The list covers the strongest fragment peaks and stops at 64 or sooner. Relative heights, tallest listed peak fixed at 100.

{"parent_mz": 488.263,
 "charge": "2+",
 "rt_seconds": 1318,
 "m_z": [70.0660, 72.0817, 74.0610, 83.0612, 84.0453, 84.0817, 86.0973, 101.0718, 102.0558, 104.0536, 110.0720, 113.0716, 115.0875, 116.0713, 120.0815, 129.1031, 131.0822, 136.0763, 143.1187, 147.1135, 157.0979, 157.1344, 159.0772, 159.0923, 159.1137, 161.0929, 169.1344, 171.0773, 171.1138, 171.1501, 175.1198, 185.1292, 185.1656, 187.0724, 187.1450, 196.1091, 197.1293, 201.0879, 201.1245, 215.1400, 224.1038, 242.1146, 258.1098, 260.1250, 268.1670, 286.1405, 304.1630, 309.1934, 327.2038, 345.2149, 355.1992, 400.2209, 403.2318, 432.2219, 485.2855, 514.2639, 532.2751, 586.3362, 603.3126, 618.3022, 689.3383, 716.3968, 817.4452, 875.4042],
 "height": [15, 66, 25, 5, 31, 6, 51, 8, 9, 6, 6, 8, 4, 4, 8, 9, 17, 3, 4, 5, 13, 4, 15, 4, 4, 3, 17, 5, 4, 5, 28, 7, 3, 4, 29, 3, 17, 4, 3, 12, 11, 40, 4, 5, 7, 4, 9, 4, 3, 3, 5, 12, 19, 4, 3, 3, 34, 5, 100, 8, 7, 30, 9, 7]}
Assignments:
* 175.1198 = y1
* 304.1630 = y2
* 403.2318 = y3
* 532.2751 = y4
* 603.3126 = y5
* 716.3968 = y6
* 817.4452 = y7
* 159.0772 = b2
* 260.1250 = b3
* 514.2639 = y4-H2O
* 400.2209 = y7-H2O^2+
* 242.1146 = b3-H2O
* 355.1992 = b4-H2O
* 131.0822 = a2
* 157.1344 = int LA-CO
* 185.1292 = int LA
* 187.1450 = int TL-CO
* 197.1293 = int TL-H2O
* 201.0879 = int AE
* 215.1400 = int TL
* 72.0817 = immonium V
* 74.0610 = immonium T
* 84.0453 = immonium E-H2O
* 86.0973 = immonium L/I
* 102.0558 = immonium E
Ranking:
* ASTLAEVER (confidence 0.99)
Calculated mass: 974.5033 Da; Backbone bonds with an ion: 7 of 8; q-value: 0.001; Precursor neutral mass: 974.511 Da; Termini: one end was not made by the enzyme

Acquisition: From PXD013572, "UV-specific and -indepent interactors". The analysed material came from Homo sapiens. Recorded for this sample: strain: U2OS Flp-In/T-REx; material: cells, chromatin-enriched fraction; treatment: UV-C irradiation; dose: 20 J/m2; time: 1 h after UV; medium: DMEM with 10% fetal bovine serum. The digesting enzyme was trypsin. Precursors were fragmented using HCD; instrument: Q Exactive.